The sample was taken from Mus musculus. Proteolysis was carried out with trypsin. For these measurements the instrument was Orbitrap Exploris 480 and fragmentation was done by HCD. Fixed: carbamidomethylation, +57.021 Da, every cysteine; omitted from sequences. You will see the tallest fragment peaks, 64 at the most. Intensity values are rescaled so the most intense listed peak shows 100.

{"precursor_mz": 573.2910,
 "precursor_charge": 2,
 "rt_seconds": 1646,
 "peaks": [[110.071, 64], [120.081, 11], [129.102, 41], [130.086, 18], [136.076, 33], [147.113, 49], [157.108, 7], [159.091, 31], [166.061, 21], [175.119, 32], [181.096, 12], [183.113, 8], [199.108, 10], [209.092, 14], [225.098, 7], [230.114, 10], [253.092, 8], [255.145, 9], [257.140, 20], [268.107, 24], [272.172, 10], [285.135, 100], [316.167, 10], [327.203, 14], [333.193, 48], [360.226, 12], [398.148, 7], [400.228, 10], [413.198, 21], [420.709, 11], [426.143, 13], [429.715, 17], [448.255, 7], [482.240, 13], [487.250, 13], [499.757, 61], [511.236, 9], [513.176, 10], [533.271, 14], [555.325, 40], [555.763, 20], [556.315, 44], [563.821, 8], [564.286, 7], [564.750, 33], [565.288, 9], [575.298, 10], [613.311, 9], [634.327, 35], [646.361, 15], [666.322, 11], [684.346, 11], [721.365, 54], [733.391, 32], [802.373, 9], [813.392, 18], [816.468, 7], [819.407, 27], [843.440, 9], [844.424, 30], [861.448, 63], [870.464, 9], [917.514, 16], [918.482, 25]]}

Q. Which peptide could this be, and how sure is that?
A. FHQSLAEWK
Posterior probability: 0.99
Alternatives: none

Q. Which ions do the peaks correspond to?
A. imm(H) at 110.07 | imm(F) at 120.08 | y1-H2O+ at 129.10 | y1-NH3+ at 130.09 | y1+ at 147.11 | imm(W) at 159.09 | a2+ at 257.14 | b2+ at 285.14 | y2-NH3+ at 316.17 | y2+ at 333.19 | b3+ at 413.20 | y8++ at 499.76 | y4+ at 533.27 | parent-H2O++ at 564.29 | b5+ at 613.31 | y5+ at 646.36 | b6+ at 684.35 | y6+ at 733.39 | b7+ at 813.39 | y7-H2O+ at 843.44 | y7-NH3+ at 844.42 | y7+ at 861.45

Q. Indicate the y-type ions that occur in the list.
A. y1, y2, y4, y5, y6, y7 and y8.